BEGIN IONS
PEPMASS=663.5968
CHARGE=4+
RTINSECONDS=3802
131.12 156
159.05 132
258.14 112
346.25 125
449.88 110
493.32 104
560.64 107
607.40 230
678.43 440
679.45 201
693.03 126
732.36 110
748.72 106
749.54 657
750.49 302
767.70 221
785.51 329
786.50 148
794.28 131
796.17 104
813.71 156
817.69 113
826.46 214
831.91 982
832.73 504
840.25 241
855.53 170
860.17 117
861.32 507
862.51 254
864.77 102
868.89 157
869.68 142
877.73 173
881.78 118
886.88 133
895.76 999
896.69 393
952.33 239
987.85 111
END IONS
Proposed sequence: ASNDRLQIQLQHEQQLAANFAQK, very strong
PTMs: none; Monoisotopic mass: 2650.3576 Da; Error: +0.2 ppm; Backbone bonds with an ion: 12 of 22; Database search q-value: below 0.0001; Taxon: Toxoplasma gondii; Observed mass: 2650.358 Da
Ions assigned: 131.12: a2, 159.05: b2, 258.14: y2-NH3, 346.25: y3, 449.88: b8^2+, 493.32: y4, 607.40: y5, 678.43: y6, 679.45: y6 13C, 693.03: y12^2+, 732.36: y7-NH3, 749.54: y7, 750.49: y7 13C, 767.70: b13^2+, 785.51: b7, 786.50: b7 13C, 813.71: y14^2+, 831.91: b14^2+ or y21^3+, 862.51: y8, 877.73: y15^2+, 895.76: b15^2+, 952.33: b16^2+, 987.85: b17^2+

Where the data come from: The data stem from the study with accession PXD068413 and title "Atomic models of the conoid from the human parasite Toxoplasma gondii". The sample derives from Toxoplasma gondii. The peptides result from digestion with trypsin. Which instrument? Orbitrap Eclipse. Fragment tolerance: 0.5 m/z.